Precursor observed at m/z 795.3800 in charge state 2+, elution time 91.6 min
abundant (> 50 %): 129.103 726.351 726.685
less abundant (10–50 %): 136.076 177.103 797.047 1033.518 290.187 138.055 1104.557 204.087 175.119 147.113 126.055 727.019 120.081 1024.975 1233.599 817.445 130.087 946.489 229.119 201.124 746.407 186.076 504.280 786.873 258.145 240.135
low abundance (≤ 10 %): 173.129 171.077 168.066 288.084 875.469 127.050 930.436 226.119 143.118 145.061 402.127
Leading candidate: (cam)-DDGGAEITHYVVEK (confidence 25%); or DD(cam)GGAEITHYVVEK (confidence 5%); or D(cam)DGGAEITHYVVEK (confidence 5%)
Identified fragments (first sequence):
mz,ion
147.113,y1
875.469,y7
288.084,b2
402.127,b4
129.103,y1-H2O
130.087,y1-NH3
258.145,y2-H2O
145.061,a1
786.873,precursor-NH3++
136.076,Imm-Y

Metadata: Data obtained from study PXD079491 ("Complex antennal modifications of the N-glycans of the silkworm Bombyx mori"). Origin (species): Bombyx mori. Conditions of this sample: extract: HILIC glycopeptide enrichment, trypsin in-solution digest. The protein sample was treated with trypsin for digestion. The measurements used Q Exactive HF as the mass spectrometer and HCD for fragmentation.